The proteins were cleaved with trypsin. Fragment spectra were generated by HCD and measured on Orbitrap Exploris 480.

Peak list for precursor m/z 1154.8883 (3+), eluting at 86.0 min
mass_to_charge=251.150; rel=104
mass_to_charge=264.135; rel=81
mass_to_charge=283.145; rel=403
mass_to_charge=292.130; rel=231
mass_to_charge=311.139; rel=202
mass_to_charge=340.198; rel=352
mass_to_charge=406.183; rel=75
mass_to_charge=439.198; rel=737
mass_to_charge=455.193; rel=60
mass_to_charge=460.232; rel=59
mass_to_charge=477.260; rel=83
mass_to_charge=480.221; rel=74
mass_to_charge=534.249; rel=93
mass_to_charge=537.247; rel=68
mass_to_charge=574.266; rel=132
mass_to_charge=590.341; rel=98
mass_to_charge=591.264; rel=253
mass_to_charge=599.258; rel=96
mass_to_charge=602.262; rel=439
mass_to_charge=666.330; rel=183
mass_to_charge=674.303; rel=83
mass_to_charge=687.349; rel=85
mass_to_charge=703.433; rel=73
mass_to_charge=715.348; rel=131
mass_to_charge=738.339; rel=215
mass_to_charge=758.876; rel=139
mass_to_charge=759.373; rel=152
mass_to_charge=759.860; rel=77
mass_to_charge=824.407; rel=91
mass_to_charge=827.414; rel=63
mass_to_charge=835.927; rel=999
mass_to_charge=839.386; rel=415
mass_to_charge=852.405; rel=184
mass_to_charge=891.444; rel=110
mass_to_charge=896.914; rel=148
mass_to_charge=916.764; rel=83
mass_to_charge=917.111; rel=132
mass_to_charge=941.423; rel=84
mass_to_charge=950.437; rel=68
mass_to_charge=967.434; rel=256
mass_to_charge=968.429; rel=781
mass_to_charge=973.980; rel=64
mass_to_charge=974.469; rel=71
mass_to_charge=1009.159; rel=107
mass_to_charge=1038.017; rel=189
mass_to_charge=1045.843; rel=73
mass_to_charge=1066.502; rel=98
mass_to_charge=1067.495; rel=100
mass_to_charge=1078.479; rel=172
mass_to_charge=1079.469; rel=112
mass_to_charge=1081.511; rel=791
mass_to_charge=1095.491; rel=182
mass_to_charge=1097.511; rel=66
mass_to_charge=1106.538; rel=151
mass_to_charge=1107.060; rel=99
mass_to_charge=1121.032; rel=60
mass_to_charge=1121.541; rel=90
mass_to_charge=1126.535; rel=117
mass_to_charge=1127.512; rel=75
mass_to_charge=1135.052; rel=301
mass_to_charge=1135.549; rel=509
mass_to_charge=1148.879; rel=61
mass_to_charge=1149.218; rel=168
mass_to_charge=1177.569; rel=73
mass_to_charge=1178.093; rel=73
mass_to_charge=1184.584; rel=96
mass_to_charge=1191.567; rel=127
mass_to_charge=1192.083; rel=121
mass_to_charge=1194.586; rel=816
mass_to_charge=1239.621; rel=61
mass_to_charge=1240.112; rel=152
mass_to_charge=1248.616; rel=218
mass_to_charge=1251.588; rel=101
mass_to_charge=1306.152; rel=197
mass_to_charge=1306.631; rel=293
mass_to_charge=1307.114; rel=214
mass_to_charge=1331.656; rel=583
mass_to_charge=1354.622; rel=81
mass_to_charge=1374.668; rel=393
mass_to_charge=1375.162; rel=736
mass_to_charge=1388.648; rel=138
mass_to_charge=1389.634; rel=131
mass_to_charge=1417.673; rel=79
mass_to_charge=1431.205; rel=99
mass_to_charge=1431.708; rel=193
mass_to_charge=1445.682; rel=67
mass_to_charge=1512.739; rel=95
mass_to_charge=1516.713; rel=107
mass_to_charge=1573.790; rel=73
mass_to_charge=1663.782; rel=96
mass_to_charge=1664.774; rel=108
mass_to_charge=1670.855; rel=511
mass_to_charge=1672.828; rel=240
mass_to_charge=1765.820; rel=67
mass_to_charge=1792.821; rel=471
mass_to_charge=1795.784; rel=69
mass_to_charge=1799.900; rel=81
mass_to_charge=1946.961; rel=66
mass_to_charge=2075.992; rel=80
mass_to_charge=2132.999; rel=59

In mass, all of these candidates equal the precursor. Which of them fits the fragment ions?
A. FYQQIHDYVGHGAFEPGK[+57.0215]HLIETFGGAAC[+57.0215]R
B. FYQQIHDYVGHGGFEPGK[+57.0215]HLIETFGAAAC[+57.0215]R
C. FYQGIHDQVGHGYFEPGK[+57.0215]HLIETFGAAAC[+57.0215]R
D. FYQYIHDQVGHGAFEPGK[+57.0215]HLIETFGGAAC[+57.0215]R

It's D: FYQYIHDQVGHGAFEPGK[+57.0215]HLIETFGGAAC[+57.0215]R. The matched b and y ions number 34 for A, 12 for B, 5 for C and 42 for D.

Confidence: fairly high
Ion assignments: {"251.150": "IH internal", "264.135": "YQ-CO internal", "283.145": "a2", "292.130": "YQ internal", "311.139": "b2", "340.198": "PGK[+57.0215] internal", "406.183": "y3", "439.198": "b3", "455.193": "YQY internal", "477.260": "PGK[+57.0215]H internal", "480.221": "HDQV internal", "534.249": "y5", "574.266": "a4", "590.341": "PGK[+57.0215]HL internal", "591.264": "y6", "602.262": "b4", "666.330": "y12++", "687.349": "a5", "715.348": "b5", "738.339": "y7", "758.876": "y13++", "759.373": "y13++ iso1", "824.407": "a6", "827.414": "y15-NH3++", "835.927": "y15++", "839.386": "y8", "852.405": "b6", "891.444": "y16-H2O++", "896.914": "b15++", "967.434": "b7", "968.429": "y9", "973.980": "y17++", "1038.017": "y19++", "1066.502": "b18++", "1067.495": "a8", "1078.479": "b8-NH3", "1081.511": "y10", "1095.491": "b8", "1106.538": "y20++", "1126.535": "b19-NH3++", "1135.052": "b19++", "1135.549": "b19++ iso1", "1148.879": "precursor-H2O+++", "1149.218": "precursor-NH3+++", "1177.569": "y11-NH3", "1184.584": "y22++", "1191.567": "b20++", "1194.586": "y11", "1239.621": "b21-NH3++", "1240.112": "y23-NH3++", "1248.616": "y23++", "1251.588": "b10", "1306.152": "y24++", "1331.656": "y12", "1354.622": "b23-NH3++", "1374.668": "y25++", "1375.162": "y25++ iso1", "1388.648": "b11", "1417.673": "a12", "1431.205": "y26++", "1431.708": "y26++ iso1", "1445.682": "b12", "1512.739": "y27++", "1516.713": "b13", "1573.790": "y14", "1663.782": "b14", "1664.774": "b14 iso1", "1670.855": "y15", "1792.821": "b15", "1799.900": "y16", "1946.961": "y17"}